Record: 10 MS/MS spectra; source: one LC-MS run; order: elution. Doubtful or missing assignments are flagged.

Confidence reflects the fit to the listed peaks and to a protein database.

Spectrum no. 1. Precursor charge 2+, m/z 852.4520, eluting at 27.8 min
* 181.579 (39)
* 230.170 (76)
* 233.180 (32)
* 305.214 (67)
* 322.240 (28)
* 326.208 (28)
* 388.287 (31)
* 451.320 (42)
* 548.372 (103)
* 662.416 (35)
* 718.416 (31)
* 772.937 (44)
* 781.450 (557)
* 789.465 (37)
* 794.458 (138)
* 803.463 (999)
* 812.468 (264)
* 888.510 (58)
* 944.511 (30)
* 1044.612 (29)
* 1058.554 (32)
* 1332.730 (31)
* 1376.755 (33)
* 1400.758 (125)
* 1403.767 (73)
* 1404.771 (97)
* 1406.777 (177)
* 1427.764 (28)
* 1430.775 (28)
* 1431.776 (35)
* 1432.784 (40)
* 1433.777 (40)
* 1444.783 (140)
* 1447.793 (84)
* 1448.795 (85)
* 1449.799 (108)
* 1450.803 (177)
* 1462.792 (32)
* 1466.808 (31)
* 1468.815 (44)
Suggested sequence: (+304.21)-S(+79.97)TSRPENPK(+304.21) [65%] or (+304.21)-STS(+79.97)RPENPK(+304.21) [20%] or (+304.21)-ST(+79.97)SRPENPK(+304.21) [15%]
Same sequence; the site is what is uncertain.
Source protein: Glucocorticoid receptor (Nr3c1, P06537) | Location: 150-158
Assigned peaks, taking the likeliest candidate:
305.214: intact tag
451.320: y1
548.372: y2
662.416: y3
718.416: b4-H3PO4
803.463: precursor-H3PO4++
888.510: y5
944.511: b6-H3PO4
1044.612: y6
1058.554: b7-H3PO4

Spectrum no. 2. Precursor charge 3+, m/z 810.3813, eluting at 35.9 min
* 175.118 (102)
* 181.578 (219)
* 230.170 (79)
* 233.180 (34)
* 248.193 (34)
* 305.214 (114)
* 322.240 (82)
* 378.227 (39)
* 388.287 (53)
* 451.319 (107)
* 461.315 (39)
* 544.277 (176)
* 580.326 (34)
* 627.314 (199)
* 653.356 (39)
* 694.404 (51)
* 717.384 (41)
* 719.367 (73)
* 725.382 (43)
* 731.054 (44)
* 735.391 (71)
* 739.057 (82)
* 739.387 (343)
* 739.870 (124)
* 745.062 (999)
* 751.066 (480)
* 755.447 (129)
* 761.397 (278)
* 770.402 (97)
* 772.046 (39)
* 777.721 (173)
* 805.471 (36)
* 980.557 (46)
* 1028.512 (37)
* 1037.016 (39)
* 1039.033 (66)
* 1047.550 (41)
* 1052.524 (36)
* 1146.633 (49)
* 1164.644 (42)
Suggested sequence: (+304.21)-RQPS(+79.97)PQPS(+79.97)PRDLQSSER [90%]
Precursor mass error: -0.1 ppm | Intensity explained: 25% | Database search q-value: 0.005 | Source protein: Serine/arginine repetitive matrix protein 2 (Srrm2, Q8BTI8) | Location: 2653-2669 | Order not shown by the fragments: Q2-S8, P9-D11, L12-E16
Assigned peaks:
175.118: y1
305.214: intact tag
378.227: b4-H3PO4++
461.315: b1
544.277: y9++
627.314: y11-H3PO4++
719.367: y6
739.870: y13-H3PO4++
755.447: b4-H3PO4
777.721: precursor-H3PO4+++
980.557: b6-H3PO4

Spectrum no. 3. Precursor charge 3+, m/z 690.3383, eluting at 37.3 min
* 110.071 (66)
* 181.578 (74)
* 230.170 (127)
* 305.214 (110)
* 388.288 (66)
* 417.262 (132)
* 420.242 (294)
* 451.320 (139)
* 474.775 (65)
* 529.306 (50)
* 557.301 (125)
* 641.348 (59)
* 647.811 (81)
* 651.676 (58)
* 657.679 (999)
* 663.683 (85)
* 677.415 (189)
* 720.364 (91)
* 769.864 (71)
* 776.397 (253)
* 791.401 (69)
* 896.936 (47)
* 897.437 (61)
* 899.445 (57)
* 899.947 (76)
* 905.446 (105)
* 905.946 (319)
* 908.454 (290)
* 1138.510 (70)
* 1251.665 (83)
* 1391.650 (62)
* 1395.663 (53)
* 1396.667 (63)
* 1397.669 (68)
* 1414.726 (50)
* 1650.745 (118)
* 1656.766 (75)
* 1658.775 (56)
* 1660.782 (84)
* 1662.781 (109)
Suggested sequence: (+304.21)-DHYAYS(+79.97)DRPEK(+304.21) [99%]
Precursor mass error: +0.9 ppm | Intensity explained: 57% | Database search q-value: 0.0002 | Source protein: Protein transport protein Sec16A (Sec16a, E9QAT4) | Location: 1318-1328 | Order not shown by the fragments: Y5-S6, P9-E10
Assigned peaks:
110.071: H immonium
305.214: intact tag
417.262: y4++
420.242: b1
451.320: y1
474.775: y5++
529.306: a2
557.301: b2
647.811: b8-H3PO4++
657.679: precursor-H3PO4+++
677.415: y3
720.364: b3
776.397: y10-H3PO4++
791.401: b4
1138.510: b7-H3PO4
1251.665: y8-H3PO4
1414.726: y9-H3PO4

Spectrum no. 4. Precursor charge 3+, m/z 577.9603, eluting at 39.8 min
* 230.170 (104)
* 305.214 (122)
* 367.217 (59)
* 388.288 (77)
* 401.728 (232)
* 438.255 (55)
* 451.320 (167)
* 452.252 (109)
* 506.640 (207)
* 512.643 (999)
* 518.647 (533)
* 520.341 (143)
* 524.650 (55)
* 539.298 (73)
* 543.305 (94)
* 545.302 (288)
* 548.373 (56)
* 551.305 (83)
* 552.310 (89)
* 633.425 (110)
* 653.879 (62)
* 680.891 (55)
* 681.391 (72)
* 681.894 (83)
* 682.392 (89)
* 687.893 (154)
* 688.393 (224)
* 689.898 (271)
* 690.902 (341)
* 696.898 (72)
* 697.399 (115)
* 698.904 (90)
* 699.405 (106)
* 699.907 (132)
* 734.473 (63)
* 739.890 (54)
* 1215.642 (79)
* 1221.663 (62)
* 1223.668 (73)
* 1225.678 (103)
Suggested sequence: (+304.21)-ARSNS(+79.97)TLS(+79.97)K(+304.21) [95%]
Precursor mass error: -1.4 ppm | Intensity explained: 22% | Source protein: Potassium voltage-gated channel subfamily A member 3 (Kcna3, P16390) | Location: 471-479 | Order not shown by the fragments: A1-N4, S5-S8
Assigned peaks:
305.214: intact tag
367.217: b4++
401.728: b5-H3PO4++
451.320: y1
452.252: b6-H3PO4++
520.341: y2-H3PO4
545.302: precursor-H3PO4+++
633.425: y3-H3PO4
734.473: y4-H3PO4

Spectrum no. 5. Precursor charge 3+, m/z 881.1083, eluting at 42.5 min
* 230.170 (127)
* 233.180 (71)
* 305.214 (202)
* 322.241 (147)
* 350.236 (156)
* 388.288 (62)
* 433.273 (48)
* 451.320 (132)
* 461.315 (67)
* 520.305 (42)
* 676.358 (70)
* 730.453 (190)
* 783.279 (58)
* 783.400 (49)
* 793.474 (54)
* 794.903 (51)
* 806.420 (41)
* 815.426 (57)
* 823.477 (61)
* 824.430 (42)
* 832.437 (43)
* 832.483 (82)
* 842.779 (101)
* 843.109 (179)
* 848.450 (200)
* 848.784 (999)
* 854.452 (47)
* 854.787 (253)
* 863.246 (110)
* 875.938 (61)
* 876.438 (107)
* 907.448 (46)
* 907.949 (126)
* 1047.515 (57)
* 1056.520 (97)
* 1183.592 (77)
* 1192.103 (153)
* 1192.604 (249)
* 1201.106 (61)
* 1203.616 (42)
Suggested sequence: (+304.21)-RTVS(+79.97)PEGYSERSDVNEK(+304.21) [80%] or (+304.21)-RT(+79.97)VSPEGYSERSDVNEK(+304.21) [5%]
Same sequence; the site is what is uncertain.
Source protein: NK-tumor recognition protein (Nktr, P30415) | Location: 252-268
Assigned peaks, taking the likeliest candidate:
305.214: intact tag
451.320: y1
461.315: b1
730.453: b4-H3PO4
793.474: y4
848.450: precursor-H3PO4+++
875.938: b13-H3PO4++
876.438: b13-H3PO4++ isotope
907.448: y13++

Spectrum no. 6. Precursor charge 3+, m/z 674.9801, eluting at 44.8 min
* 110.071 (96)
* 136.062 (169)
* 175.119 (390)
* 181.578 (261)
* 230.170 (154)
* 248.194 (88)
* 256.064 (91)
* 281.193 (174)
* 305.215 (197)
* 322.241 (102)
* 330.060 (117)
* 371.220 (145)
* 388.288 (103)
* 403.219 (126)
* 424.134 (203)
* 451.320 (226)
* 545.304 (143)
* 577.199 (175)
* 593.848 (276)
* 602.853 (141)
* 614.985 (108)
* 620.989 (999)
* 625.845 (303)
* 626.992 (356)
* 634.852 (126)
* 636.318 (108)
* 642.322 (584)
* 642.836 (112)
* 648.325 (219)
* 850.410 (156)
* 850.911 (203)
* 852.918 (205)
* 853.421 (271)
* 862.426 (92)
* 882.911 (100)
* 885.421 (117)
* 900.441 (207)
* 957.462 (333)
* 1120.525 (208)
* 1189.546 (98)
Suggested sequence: (+304.21)-RQM(+15.99)S(+79.97)YGPEEQLER [99%]
Precursor mass error: -0.9 ppm | Intensity explained: 28% | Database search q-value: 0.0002 | Source protein: Patatin-like phospholipase domain-containing protein 7 (Pnpla7, A2AJ88) | Location: 338-350 | Order not shown by the fragments: R1-S4, P7-E9, Q10-E12
Assigned peaks:
175.119: y1
305.215: intact tag
403.219: b4-H3PO4++
545.304: y4
642.322: precursor-H3PO4+++
900.441: y7
957.462: y8
1120.525: y9
1189.546: y10-H3PO4

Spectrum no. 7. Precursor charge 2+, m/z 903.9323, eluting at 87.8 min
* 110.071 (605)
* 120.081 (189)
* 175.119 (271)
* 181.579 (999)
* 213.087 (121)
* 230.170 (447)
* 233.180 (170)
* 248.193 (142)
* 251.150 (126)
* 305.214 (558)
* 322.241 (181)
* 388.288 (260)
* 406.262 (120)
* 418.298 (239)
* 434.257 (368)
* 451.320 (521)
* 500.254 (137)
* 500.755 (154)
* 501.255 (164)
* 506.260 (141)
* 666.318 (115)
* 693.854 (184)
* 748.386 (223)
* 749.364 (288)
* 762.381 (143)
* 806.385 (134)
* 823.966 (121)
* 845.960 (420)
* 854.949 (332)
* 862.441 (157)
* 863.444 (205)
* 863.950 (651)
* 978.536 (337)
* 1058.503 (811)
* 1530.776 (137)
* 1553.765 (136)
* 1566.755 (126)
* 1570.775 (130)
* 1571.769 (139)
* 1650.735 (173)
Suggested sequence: (+304.21)-EEADGIY(+79.97)AASAGLR [85%]
Precursor mass error: -1.2 ppm | Intensity explained: 27% | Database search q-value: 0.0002 | Source protein: Tyrosine-protein kinase Fes/Fps (Fes, P16879) | Location: 707-720 | Order not shown by the fragments: E2-D4, I6-L13
Assigned peaks:
175.119: y1
305.214: intact tag
406.262: a1
434.257: b1
749.364: b4
806.385: b5
854.949: precursor-H3PO4++
1058.503: y10

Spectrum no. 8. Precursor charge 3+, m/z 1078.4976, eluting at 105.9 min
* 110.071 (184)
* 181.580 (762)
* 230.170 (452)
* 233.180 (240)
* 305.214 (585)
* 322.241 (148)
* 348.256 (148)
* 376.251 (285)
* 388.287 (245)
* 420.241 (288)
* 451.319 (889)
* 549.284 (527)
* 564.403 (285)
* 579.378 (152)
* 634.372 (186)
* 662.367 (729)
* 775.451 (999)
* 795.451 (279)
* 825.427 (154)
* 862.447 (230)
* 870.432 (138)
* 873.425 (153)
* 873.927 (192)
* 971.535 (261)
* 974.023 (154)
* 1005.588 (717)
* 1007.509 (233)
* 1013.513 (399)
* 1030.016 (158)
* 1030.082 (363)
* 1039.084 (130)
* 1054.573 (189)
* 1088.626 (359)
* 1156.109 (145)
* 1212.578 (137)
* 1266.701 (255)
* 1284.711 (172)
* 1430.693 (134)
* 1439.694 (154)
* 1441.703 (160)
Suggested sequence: (+304.21)-ALEEDLC(+57.02)RQTSS(+79.97)S(+79.97)PEGC(+57.02)GVEIK(+304.21) [25%] or (+304.21)-ALEEDLC(+57.02)RQTS(+79.97)SS(+79.97)PEGC(+57.02)GVEIK(+304.21) [15%] or (+304.21)-ALEEDLC(+57.02)RQT(+79.97)SSS(+79.97)PEGC(+57.02)GVEIK(+304.21) [5%] or (+304.21)-ALEEDLC(+57.02)RQTS(+79.97)S(+79.97)SPEGC(+57.02)GVEIK(+304.21) [5%]
Same sequence; the site is what is uncertain.
Assigned peaks, taking the likeliest candidate:
305.214: intact tag
348.256: a1
376.251: b1
451.319: y1
564.403: y2
862.447: b5

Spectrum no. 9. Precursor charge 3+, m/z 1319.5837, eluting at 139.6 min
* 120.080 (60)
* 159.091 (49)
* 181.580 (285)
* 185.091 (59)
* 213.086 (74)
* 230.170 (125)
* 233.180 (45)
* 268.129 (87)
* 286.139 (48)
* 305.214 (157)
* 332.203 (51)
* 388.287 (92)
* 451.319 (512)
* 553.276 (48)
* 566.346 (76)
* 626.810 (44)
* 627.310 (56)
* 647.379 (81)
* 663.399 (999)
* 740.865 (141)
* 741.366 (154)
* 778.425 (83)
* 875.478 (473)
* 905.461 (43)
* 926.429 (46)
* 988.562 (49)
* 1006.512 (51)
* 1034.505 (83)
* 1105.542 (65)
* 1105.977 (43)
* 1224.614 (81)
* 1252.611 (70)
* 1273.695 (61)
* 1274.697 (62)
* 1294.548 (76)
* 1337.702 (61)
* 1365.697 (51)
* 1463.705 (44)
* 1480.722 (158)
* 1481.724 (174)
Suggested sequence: (+304.21)-ARDEEEAFLDWS(+79.97)DEDDGGFDPSTLPDPDK(+304.21) [95%]
Precursor mass error: -3.9 ppm | Intensity explained: 86% | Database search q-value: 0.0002 | Source protein: Probable ATP-dependent RNA helicase DDX10 (Ddx10, Q80Y44) | Location: 772-800 | Order not shown by the fragments: A1-D3, W11-D20, P21-T23
Assigned peaks:
120.080: F immonium
159.091: W immonium
185.091: internal PS
213.086: internal DP
268.129: internal PST-H2O
286.139: internal PST
305.214: intact tag
332.203: y3++
451.319: y1
553.276: b7++
566.346: y2
626.810: b8++
627.310: b8++ isotope
647.379: b3
663.399: y3
740.865: b10++
741.366: b10++ isotope
778.425: y4
875.478: y5
905.461: b5
988.562: y6
1006.512: a6
1034.505: b6
1105.542: b7
1224.614: a8
1252.611: b8
1273.695: y9
1274.697: y9 isotope
1337.702: a9
1365.697: b9
1463.705: b10-NH3
1480.722: b10
1481.724: b10 isotope

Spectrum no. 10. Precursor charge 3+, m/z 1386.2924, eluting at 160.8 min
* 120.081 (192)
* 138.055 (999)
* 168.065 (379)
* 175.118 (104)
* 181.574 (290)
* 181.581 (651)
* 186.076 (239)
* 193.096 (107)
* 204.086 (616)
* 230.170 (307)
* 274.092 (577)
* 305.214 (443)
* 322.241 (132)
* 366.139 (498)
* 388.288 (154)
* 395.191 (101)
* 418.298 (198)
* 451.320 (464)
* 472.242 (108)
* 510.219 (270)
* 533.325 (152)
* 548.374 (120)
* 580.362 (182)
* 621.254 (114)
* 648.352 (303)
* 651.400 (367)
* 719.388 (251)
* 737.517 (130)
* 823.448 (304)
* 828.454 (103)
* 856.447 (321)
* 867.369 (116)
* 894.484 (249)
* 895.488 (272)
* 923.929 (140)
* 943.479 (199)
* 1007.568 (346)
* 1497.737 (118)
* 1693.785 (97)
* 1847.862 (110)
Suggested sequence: (+304.21)-LDDAHSLGS(+79.97)GAGEGYEPIS(+79.97)DDELDEILAGDAEK(+304.21) [35%] or (+304.21)-LDDAHSLGSGAGEGY(+79.97)EPIS(+79.97)DDELDEILAGDAEK(+304.21) [30%] or (+304.21)-LDDAHSLGS(+79.97)GAGEGY(+79.97)EPISDDELDEILAGDAEK(+304.21) [25%]
Same sequence; the site is what is uncertain.
Source protein: Zinc finger CCCH domain-containing protein 13 (Zc3h13, E9Q784) | Location: 1508-1540
Assigned peaks, taking the likeliest candidate:
305.214: intact tag
418.298: b1
451.320: y1
472.242: b6++
533.325: b2
580.362: y2
648.352: b3
651.400: y3
719.388: b4
823.448: y5
828.454: a5
856.447: b5
894.484: y6
895.488: y6 isotope
943.479: b6
1007.568: y7

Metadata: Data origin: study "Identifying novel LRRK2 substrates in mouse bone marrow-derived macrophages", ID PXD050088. Sampled organism(s): Mus musculus. The proteins were cleaved with trypsin. Instrument: Orbitrap Eclipse, HCD.